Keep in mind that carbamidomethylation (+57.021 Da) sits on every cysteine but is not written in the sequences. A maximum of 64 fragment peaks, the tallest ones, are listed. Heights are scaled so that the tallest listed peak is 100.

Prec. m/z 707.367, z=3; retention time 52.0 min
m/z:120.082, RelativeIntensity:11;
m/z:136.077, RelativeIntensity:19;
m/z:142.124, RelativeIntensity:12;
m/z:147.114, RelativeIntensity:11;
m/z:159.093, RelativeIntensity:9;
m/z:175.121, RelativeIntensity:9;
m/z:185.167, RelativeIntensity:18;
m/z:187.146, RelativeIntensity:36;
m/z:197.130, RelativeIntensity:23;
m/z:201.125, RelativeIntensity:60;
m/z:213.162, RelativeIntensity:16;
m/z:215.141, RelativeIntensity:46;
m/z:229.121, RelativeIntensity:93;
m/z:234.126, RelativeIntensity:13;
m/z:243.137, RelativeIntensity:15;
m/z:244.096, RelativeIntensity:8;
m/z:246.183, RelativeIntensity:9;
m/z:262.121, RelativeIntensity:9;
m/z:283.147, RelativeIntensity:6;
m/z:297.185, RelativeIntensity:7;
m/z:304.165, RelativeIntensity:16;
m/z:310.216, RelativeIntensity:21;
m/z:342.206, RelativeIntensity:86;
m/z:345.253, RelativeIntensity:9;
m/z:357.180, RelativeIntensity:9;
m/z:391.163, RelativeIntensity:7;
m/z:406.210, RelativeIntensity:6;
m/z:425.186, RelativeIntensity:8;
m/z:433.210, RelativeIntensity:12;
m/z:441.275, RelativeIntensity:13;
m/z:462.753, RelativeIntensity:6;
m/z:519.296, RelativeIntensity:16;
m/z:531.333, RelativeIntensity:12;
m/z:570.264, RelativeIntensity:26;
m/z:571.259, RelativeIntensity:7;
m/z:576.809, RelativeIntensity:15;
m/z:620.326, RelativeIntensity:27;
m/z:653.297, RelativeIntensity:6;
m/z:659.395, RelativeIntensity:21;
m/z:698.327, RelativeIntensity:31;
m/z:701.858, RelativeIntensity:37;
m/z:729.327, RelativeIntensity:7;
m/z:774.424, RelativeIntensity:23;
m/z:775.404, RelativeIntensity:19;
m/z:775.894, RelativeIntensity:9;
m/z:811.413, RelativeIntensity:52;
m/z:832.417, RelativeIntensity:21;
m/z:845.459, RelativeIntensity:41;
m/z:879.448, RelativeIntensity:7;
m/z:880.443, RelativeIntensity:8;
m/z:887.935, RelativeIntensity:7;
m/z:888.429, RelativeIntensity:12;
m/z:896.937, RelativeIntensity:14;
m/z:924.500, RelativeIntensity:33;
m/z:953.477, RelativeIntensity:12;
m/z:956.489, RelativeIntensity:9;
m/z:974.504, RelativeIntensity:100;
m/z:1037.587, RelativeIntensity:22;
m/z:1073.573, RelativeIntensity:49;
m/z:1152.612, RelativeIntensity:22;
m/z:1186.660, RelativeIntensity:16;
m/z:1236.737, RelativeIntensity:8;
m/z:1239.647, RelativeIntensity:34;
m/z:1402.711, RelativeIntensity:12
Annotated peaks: 175.12: y1 +R, 304.17: y2 +E, 433.21: y3 +E, 570.26: y4 +H, 698.33: y5 +Q, 811.41: y6 +L, 406.21: y6++, 924.50: y7 +I, 462.75: y7++, 1037.59: y8 +L, 519.30: y8++, 1152.61: y9 +N[+0.9840], 576.81: y9++, 1239.65: y10 +S, 620.33: y10++, 1402.71: y11 +Y, 701.86: y11++, 832.42: y13++ +NF, 896.94: y14++ +E, 953.48: y15++ +L, 215.14: b2 +LT, 887.94: y14-H2O++, 888.43: y14-NH3++, 197.13: b2-H2O, 310.22: b3-H2O, 187.15: a2, 234.13: int NF-CO, 243.14: int LE, 244.10: int EN, 262.12: int NF, 357.18: int LEN, 391.16: int ENF, 425.19: int NFY, 120.08: imm F, 136.08: imm Y
Ranked matches:
1. LTLENFYSN[+0.9840]LILQHEER (confidence 99%)
PTMs: deamidation on N9
Intensity explained: 49%
Taxon: Homo sapiens
Observed mass: 2119.079 Da
Order not shown by the fragments: L1-T2, N5-F6
Likely interfering peptide: DILVEADGAWVVK, charge 2, m/z 707.89; its peaks: 147.11: y1, 229.12: b2, 246.18: y2, 342.21: b3, 345.25: y3, 441.28: b4, 531.33: y4, 659.40: y6, 774.42: y7, 845.46: y8, 974.50: y9, 1073.57: y10, 1186.66: y11

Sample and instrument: The biological material was derived from Homo sapiens. Peptides were generated by digestion with trypsin. Fragmented using HCD.